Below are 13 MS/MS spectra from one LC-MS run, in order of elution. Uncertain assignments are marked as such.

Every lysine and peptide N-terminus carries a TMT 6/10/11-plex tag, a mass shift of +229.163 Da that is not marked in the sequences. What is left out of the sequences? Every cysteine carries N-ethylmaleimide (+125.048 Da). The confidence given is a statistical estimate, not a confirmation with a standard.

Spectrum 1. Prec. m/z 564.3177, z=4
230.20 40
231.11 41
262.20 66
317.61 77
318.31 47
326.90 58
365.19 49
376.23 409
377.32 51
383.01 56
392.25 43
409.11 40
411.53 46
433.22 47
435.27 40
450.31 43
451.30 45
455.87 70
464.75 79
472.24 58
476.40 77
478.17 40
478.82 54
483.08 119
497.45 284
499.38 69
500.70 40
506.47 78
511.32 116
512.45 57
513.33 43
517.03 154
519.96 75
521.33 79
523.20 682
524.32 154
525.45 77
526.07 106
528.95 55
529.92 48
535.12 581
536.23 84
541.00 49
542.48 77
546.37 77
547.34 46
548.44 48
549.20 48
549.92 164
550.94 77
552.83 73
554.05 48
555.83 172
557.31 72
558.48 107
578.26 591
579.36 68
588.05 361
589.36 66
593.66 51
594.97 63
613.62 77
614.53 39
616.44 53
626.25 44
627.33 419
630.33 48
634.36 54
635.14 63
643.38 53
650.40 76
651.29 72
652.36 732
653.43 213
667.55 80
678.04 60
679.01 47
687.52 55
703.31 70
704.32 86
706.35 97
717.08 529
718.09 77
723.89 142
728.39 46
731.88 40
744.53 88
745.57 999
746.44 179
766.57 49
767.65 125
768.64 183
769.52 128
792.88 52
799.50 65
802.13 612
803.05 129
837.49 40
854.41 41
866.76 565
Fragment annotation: 376.23 [y1]; 523.20 [y2]; 652.36 [y3]; 704.32 [b4]; 588.05 [b6^2]; 717.08 [b8^2]; 745.57 [b9^2]; 802.13 [b10^2]; 866.76 [b11^2]; 377.32 [y1 M+1]; 524.32 [y2 M+1]; 653.43 [y3 M+1]
Sequence: SEEQ[Deamidated]LKEEGIEFK, probability 0.90

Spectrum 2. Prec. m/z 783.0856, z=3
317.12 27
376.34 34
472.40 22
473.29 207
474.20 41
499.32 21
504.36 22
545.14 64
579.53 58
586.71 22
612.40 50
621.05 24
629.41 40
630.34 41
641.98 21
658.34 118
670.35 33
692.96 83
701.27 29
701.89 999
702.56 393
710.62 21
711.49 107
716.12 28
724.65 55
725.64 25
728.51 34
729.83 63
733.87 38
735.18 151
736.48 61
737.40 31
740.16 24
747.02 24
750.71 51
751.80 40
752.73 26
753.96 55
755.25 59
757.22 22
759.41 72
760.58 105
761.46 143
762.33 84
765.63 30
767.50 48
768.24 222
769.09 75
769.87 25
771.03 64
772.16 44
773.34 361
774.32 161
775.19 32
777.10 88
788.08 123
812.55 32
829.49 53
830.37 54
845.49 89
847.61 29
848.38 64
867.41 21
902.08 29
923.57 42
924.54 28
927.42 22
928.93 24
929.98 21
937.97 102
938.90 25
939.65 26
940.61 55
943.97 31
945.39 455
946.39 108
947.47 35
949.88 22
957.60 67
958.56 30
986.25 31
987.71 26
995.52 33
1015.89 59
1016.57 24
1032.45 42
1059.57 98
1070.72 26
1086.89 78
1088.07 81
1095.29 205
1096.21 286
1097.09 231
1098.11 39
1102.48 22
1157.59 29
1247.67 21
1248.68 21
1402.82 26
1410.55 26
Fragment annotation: 376.34 [y1]; 473.29 [y2]; 629.41 [y3]; 829.49 [y5]; 957.60 [y6]; 1070.72 [y7]; 1157.59 [y8]; 579.53 [y8^2]; 1402.82 [y11]; 701.89 [y11^2]; 788.08 [y13^2]; 845.49 [y14^2]; 902.08 [y15^2]; 317.12 [b1]; 773.34 [b4]; 830.37 [b5]; 945.39 [b6]; 1032.45 [b7]; 937.97 [b15^2]; 692.96 [y11-H2O^2]; 927.42 [b6-H2O]; 658.34 [b3 or y10^2]; 777.10 [parent-H2O^3]; 474.20 [y2 M+1]; 774.32 [b4 M+1]; 946.39 [b6 M+1]; 958.56 [y6 M+1]
Sequence: SCIDGN[Deamidated]SGTSIQSLRPK, probability 0.99

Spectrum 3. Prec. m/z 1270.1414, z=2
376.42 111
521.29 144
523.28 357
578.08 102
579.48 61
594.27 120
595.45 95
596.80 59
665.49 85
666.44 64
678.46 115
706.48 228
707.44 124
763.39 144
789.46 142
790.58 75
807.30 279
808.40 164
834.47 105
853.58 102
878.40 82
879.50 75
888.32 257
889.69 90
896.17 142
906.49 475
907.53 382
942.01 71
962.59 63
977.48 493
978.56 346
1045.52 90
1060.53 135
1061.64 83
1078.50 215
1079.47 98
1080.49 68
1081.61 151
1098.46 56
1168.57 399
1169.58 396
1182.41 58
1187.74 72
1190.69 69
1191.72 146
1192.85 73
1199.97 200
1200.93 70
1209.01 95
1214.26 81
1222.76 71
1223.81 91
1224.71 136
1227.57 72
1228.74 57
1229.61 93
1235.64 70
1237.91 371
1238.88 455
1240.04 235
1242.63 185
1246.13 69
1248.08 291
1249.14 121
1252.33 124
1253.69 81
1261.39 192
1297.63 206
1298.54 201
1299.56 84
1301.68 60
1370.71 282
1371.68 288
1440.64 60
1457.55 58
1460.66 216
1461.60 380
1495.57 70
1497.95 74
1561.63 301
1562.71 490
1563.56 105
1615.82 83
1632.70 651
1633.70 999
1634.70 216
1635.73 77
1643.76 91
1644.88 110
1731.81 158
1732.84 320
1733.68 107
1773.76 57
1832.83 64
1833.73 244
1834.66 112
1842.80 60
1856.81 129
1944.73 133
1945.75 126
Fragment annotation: 523.28 [y2]; 594.27 [y3]; 665.49 [y4]; 853.58 [y6]; 1081.61 [y7]; 1168.57 [y8]; 1297.63 [y9]; 1460.66 [y10]; 1561.63 [y11]; 1632.70 [y12]; 1731.81 [y13]; 1832.83 [y14]; 521.29 [b2]; 706.48 [b4]; 807.30 [b5]; 906.49 [b6]; 977.48 [b7]; 1078.50 [b8]; 1370.71 [b10]; 1457.55 [b11]; 1944.73 [b15]; 789.46 [b5-H2O]; 1060.53 [b8-H2O]; 1440.64 [b11-NH3]; 1856.81 [b14-NH3]; 878.40 [a6]; 707.44 [b4 M+1]; 790.58 [b5-H2O M+1]; 808.40 [b5 M+1]; 978.56 [b7 M+1]; 1061.64 [b8-H2O M+1]; 1079.47 [b8 M+1]; 1298.54 [y9 M+1]; 1371.68 [b10 M+1]; 1945.75 [b15 M+1]
Sequence: QYGQTVATYESCSTAAFK picked at isotope +1, probability 0.99

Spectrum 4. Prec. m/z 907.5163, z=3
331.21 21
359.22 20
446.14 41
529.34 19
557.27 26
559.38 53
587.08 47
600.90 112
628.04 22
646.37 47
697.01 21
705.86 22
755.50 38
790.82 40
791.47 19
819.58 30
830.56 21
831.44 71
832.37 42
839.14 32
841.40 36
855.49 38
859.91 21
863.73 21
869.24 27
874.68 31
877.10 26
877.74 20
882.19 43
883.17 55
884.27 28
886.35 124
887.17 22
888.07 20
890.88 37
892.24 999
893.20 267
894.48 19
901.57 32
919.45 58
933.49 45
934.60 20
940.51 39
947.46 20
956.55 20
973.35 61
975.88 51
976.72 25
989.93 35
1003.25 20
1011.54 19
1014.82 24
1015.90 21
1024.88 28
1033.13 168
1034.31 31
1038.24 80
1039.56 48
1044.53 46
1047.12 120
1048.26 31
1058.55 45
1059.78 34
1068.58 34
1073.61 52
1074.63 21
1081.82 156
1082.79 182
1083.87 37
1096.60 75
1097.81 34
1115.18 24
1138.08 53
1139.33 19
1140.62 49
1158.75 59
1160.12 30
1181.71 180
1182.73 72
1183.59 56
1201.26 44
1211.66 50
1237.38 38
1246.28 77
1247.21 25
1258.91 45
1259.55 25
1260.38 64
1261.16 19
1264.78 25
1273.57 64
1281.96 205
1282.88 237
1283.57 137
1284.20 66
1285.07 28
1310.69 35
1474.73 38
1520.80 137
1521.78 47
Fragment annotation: 557.27 [y5]; 940.51 [y9]; 1039.56 [y10]; 1140.62 [y11]; 1211.66 [y12]; 1310.69 [y13]; 1520.80 [y15]; 1081.82 [y22^2]; 1138.08 [y23^2]; 1181.71 [y24^2]; 359.22 [b1]; 446.14 [b2]; 559.38 [b3]; 646.37 [b4]; 831.44 [b6]; 973.35 [b8]; 1044.53 [b9]; 600.90 [b10^2]; 705.86 [b12^2]; 755.50 [b13^2]; 1033.13 [b19^2]; 1082.79 [b20^2]; 331.21 [a1]; 832.37 [b6 M+1]; 1521.78 [y15 M+1]
Sequence: ESLSGQAAARPLVATVGLNVPAS[Formyl]VR, probability 0.70

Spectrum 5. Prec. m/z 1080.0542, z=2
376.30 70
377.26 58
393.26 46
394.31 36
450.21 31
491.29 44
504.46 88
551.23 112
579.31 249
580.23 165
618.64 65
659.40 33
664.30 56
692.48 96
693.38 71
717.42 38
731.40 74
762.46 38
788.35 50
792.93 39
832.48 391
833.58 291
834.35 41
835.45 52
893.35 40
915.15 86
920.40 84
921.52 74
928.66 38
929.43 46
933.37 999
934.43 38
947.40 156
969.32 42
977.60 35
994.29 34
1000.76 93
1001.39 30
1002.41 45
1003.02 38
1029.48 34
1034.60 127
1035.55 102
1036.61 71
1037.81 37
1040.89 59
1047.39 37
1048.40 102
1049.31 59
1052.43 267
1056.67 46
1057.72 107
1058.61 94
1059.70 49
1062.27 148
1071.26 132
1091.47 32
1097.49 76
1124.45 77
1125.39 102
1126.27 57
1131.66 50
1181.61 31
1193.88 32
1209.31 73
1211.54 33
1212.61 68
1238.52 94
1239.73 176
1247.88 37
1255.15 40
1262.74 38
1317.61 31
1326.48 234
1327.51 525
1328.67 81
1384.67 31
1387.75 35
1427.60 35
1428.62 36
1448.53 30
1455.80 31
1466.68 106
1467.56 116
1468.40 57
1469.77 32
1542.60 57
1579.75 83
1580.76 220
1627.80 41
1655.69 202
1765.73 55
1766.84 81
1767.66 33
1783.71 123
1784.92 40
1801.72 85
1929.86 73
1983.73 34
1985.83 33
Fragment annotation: 376.30 [y1]; 504.46 [y2]; 731.40 [y4]; 832.48 [y5]; 947.40 [y6]; 1034.60 [y7]; 1181.61 [y8]; 1238.52 [y9]; 1466.68 [y10]; 1579.75 [y11]; 393.26 [b1]; 450.21 [b2]; 579.31 [b3]; 692.48 [b4]; 920.40 [b5]; 1124.45 [b7]; 1211.54 [b8]; 1326.48 [b9]; 1427.60 [b10]; 929.43 [y6-H2O]; 1765.73 [b13-NH3]; 551.23 [a3]; 664.30 [a4]; 1035.55 [y7 M+1]; 1428.62 [b10 M+1]; 1467.56 [y10 M+1]
Sequence: YGEICGFSDTNLQK picked at isotope +1, probability 0.99

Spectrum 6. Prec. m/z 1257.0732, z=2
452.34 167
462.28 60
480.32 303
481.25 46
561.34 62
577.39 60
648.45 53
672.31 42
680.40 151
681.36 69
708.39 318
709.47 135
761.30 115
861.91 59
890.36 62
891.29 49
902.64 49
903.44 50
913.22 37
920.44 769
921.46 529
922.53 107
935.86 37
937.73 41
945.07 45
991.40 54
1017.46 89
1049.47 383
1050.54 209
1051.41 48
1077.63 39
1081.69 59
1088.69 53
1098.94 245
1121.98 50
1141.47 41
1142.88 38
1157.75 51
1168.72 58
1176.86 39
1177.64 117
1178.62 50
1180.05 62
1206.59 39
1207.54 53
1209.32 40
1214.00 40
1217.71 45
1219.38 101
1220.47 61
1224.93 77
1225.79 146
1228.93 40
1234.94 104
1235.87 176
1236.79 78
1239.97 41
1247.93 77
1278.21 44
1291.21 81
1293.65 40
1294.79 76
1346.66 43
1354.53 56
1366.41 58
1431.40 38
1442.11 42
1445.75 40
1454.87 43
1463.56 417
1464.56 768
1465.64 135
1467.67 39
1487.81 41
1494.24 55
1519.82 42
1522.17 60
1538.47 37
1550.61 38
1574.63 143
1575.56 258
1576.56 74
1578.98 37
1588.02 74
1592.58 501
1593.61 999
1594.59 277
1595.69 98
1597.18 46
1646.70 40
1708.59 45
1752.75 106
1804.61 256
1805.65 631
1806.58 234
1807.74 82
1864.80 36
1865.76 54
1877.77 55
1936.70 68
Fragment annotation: 561.34 [y4]; 648.45 [y5]; 761.30 [y6]; 890.36 [y7]; 991.40 [y8]; 1219.38 [y9]; 1366.41 [y10]; 1463.56 [y11]; 1592.58 [y12]; 1804.61 [y14]; 1098.94 [y17^2]; 480.32 [b2]; 577.39 [b3]; 708.39 [b4]; 920.44 [b6]; 1049.47 [b7]; 1293.65 [b9]; 1864.80 [b13]; 1574.63 [y12-H2O]; 1575.56 [y12-NH3]; 462.28 [b2-H2O]; 452.34 [a2]; 680.40 [a4]; 481.25 [b2 M+1]; 709.47 [b4 M+1]; 921.46 [b6 M+1]; 1050.54 [b7 M+1]; 1220.47 [y9 M+1]; 1576.56 [y12-NH3 M+1]
Sequence: SYPMPDEPFCTELSEEQR picked at isotope +1, probability 0.99

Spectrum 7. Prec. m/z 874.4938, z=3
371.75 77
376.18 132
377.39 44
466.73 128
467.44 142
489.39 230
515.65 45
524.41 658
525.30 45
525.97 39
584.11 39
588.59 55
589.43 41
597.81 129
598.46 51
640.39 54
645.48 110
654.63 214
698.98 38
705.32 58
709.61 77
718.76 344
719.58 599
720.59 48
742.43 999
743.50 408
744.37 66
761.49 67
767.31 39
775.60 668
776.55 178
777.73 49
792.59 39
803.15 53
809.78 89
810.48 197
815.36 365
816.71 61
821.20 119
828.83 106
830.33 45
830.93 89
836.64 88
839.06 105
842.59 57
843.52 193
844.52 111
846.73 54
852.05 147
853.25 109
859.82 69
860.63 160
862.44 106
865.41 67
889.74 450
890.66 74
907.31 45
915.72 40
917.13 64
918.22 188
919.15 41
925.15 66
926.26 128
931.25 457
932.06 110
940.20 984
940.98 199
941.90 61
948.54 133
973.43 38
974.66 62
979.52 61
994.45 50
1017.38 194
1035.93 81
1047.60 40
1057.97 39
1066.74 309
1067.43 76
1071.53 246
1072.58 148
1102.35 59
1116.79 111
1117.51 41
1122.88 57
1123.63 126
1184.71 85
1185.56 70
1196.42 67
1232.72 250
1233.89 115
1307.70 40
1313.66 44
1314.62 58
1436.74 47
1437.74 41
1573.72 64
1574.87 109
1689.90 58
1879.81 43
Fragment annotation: 376.18 [y1]; 489.39 [y2]; 645.48 [y4]; 742.43 [y5]; 371.75 [y5^2]; 843.52 [y6]; 1071.53 [y7]; 1184.71 [y8]; 1313.66 [y9]; 1573.72 [y11]; 466.73 [b4^2]; 1047.60 [b5]; 524.41 [b5^2]; 597.81 [b6^2]; 1307.70 [b7]; 654.63 [b7^2]; 1436.74 [b8]; 718.76 [b8^2]; 775.60 [b9^2]; 889.74 [b10^2]; 940.20 [b11^2]; 1017.38 [b13^2]; 1066.74 [b14^2]; 931.25 [b11-H2O^2]; 743.50 [y5 M+1]; 844.52 [y6 M+1]; 1072.58 [y7 M+1]; 1185.56 [y8 M+1]; 1437.74 [b8 M+1]
Sequence: TEKDDFIELCTPGVIK picked at isotope +1, probability 0.99

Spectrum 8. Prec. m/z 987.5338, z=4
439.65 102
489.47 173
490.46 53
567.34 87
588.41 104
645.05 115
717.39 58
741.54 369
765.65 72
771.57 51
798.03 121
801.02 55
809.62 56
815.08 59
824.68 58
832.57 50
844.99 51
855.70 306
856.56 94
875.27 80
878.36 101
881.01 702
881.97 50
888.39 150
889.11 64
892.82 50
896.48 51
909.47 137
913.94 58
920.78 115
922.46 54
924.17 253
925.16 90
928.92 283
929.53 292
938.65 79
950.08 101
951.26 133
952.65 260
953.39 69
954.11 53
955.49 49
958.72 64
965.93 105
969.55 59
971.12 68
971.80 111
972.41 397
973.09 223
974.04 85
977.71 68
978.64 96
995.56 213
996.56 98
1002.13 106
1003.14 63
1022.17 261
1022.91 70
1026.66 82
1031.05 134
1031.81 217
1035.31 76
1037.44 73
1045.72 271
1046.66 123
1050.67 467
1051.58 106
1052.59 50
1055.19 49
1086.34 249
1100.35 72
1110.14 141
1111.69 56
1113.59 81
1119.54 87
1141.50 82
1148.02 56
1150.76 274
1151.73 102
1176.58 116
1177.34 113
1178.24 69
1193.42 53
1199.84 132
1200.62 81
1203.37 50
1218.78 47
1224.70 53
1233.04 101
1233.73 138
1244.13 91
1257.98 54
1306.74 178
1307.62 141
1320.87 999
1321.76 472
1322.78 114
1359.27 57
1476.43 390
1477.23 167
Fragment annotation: 741.54 [y12^2]; 798.03 [y13^2]; 855.70 [y14^2]; 972.41 [y16^2]; 1022.17 [y17^2]; 1050.67 [y18^2]; 1086.34 [y19^2]; 1150.76 [y20^2]; 1244.13 [y22^2]; 1320.87 [y24^2]; 881.01 [y24^3]; 1476.43 [y27^2]; 567.34 [b3]; 809.62 [b5]; 896.48 [b6]; 995.56 [b7]; 1306.74 [b10]; 888.39 [b15^2]; 924.17 [b16^2]; 952.65 [b17^2]; 1002.13 [b18^2]; 1045.72 [b19^2]; 1119.54 [b20^2]; 1176.58 [b21^2]; 1233.04 [b22^2]; 1110.14 [b20-H2O^2]; 996.56 [b7 M+1]; 1307.62 [b10 M+1]
Sequence: SHILESVPTLPGSVEAGVSFDLPAQADTLHSANK picked at isotope +1, probability 0.99

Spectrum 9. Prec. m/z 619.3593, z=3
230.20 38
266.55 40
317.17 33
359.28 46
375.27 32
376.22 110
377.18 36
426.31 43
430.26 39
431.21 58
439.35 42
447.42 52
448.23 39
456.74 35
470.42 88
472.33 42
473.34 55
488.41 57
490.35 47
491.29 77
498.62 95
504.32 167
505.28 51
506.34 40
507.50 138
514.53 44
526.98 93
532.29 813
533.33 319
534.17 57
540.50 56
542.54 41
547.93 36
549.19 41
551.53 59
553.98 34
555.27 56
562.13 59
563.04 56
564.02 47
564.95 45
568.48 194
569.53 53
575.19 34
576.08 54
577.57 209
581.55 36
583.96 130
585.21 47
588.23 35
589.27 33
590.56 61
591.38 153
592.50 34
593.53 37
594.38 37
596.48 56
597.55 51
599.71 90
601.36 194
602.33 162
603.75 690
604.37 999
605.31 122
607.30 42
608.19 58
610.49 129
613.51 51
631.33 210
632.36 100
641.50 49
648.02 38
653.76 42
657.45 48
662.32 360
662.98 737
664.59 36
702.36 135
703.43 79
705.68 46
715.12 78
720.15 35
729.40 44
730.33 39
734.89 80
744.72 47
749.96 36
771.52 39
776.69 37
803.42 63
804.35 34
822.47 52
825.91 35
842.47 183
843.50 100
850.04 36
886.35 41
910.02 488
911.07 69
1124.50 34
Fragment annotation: 532.29 [y4]; 631.33 [y5]; 702.36 [y6]; 803.42 [y7]; 507.50 [y9^2]; 729.40 [b5]; 842.47 [b6]; 470.42 [b7^2]; 526.98 [b8^2]; 577.57 [b9^2]; 662.32 [b11^2]; 568.48 [b9-H2O^2]; 603.75 [b10-H2O^2]; 533.33 [y4 M+1]; 632.36 [y5 M+1]; 703.43 [y6 M+1]; 804.35 [y7 M+1]; 843.50 [b6 M+1]
Sequence: VGLDDLPLTAVPPYR picked at isotope +1, probability 0.75

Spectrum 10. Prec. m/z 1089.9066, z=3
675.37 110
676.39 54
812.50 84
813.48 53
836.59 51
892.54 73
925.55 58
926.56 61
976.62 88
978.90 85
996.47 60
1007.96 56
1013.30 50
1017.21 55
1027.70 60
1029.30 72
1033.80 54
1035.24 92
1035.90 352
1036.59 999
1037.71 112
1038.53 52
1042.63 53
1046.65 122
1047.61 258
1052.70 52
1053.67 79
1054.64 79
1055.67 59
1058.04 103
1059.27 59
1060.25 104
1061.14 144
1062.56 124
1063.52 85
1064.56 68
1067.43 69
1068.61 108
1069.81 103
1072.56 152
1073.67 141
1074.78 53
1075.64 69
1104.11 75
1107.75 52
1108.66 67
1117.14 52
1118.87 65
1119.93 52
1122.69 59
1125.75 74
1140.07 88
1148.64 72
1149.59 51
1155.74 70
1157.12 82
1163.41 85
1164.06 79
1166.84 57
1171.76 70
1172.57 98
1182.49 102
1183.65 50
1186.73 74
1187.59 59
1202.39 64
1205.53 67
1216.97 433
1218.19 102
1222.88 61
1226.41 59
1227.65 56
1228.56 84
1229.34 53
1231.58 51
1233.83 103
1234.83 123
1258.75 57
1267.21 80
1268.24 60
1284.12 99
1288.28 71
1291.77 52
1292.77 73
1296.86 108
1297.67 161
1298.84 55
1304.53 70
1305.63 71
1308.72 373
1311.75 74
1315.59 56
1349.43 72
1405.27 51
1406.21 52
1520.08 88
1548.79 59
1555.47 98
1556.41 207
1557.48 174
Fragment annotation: 675.37 [y3]; 1148.64 [y8]; 1311.75 [y9]; 892.54 [y11^2]; 1072.56 [y15^2]; 1172.57 [y17^2]; 1228.56 [y18^2]; 1292.77 [y19^2]; 812.50 [b4]; 925.55 [b5]; 1053.67 [b6]; 978.90 [b13^2]; 976.62 [y13-H2O^2]; 1036.59 [b6-NH3]; 676.39 [y3 M+1]; 813.48 [b4 M+1]; 1037.71 [b6-NH3 M+1]; 1149.59 [y8 M+1]
Sequence: CLLQIQASSGEN[Deamidated]KYSGTLDCAK, probability 0.85

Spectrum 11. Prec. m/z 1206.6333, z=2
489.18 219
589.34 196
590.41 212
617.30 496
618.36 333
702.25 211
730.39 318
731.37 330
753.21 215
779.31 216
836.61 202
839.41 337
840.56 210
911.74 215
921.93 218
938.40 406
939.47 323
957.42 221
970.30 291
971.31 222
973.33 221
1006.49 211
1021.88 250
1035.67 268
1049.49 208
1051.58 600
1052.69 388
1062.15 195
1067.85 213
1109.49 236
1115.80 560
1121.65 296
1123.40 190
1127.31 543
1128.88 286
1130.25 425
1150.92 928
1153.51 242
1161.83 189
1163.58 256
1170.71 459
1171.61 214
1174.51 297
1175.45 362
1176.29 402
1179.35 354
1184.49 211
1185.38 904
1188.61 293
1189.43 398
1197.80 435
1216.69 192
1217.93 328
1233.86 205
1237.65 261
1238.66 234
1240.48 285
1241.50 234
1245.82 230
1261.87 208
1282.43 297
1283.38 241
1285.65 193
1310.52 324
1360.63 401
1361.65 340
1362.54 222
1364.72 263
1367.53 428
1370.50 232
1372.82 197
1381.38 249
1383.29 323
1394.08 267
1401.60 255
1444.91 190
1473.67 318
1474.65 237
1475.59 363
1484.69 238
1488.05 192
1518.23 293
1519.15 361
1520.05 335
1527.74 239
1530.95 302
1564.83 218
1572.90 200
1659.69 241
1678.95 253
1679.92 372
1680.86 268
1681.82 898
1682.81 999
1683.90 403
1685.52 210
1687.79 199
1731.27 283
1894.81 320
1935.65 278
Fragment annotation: 590.41 [y3]; 1174.51 [y7]; 1360.63 [y9]; 1473.67 [y10]; 1572.90 [y11]; 1687.79 [y12]; 1109.49 [b8]; 1401.60 [b10]; 1659.69 [b12]; 1285.65 [y8-H2O]; 1035.67 [b7-NH3]; 1197.80 [parent-H2O^2]; 1361.65 [y9 M+1]; 1474.65 [y10 M+1]
Sequence: AFYNN[Deamidated]VLGEYEEYITK, probability 0.65 or AFYN[Deamidated]NVLGEYEEYITK, probability 0.10
The site of the modification is ambiguous.

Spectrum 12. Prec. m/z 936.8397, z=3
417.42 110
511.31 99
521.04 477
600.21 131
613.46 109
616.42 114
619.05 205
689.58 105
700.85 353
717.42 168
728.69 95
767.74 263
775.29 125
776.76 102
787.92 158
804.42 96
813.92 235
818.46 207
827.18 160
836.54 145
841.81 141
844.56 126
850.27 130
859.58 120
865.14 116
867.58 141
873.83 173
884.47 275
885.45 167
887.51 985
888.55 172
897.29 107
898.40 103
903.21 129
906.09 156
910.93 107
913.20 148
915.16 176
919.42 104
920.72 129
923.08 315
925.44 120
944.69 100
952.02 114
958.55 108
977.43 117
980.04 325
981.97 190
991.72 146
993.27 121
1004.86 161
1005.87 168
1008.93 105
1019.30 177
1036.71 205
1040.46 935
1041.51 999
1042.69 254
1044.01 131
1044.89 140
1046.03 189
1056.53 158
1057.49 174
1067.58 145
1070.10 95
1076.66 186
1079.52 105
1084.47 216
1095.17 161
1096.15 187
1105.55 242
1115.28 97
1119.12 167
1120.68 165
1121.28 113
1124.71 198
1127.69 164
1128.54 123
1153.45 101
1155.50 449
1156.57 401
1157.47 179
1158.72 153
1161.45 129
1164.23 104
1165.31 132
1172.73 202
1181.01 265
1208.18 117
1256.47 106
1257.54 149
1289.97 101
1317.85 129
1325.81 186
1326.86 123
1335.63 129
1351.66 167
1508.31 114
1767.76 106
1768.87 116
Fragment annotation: 717.42 [y7]; 1040.46 [y10]; 521.04 [y10^2]; 1127.69 [y11]; 1256.47 [y12]; 827.18 [y16^2]; 1019.30 [y20^2]; 1056.53 [b7]; 1155.50 [b8]; 1351.66 [b10]; 776.76 [b12^2]; 884.47 [b14^2]; 1046.03 [b17^2]; 1208.18 [b21^2]; 1128.54 [y11 M+1]; 1156.57 [b8 M+1]
Sequence: LAECVSVVPVTVESPPEPGAVAFR picked at isotope +1, probability 0.90

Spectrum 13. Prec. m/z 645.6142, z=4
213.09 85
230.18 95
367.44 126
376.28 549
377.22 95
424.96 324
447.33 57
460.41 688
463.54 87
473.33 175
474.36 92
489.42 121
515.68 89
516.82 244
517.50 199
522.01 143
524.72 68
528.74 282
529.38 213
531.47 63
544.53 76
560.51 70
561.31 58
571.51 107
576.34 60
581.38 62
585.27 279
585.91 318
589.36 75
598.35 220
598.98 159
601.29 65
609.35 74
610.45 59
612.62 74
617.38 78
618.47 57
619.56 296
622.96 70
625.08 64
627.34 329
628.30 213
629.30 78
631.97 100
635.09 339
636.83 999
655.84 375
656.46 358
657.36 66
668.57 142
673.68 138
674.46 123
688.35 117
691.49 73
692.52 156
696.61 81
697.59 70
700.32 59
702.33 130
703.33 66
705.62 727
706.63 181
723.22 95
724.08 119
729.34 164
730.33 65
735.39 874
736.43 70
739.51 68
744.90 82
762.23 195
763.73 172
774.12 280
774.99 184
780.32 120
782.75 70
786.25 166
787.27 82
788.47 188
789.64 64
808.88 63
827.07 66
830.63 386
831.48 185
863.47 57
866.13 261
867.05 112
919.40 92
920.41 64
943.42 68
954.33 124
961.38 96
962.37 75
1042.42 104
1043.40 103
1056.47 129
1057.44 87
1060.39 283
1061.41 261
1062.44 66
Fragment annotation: 376.28 [y1]; 367.44 [y2^2]; 424.96 [y3^2]; 919.40 [y4]; 460.41 [y4^2]; 655.84 [y7^2]; 705.62 [y8^2]; 762.23 [y9^2]; 702.33 [b3]; 1056.47 [b6]; 585.27 [b7^2]; 635.09 [b8^2]; 692.52 [b9^2]; 774.12 [b10^2]; 830.63 [b11^2]; 866.13 [b12^2]; 377.22 [y1 M+1]; 703.33 [b3 M+1]; 920.41 [y4 M+1]; 1057.44 [b6 M+1]
Sequence: LMCPQEIVDYIADKK picked at isotope +1, probability 0.99

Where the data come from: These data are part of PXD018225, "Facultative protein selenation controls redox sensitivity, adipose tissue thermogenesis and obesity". The sample originates from Mus musculus. The enzyme used for digestion was trypsin. The mass spectrometer used was LTQ Orbitrap Velos, with CID as the fragmentation method. MS2 resolution: low (0.5 m/z tolerance).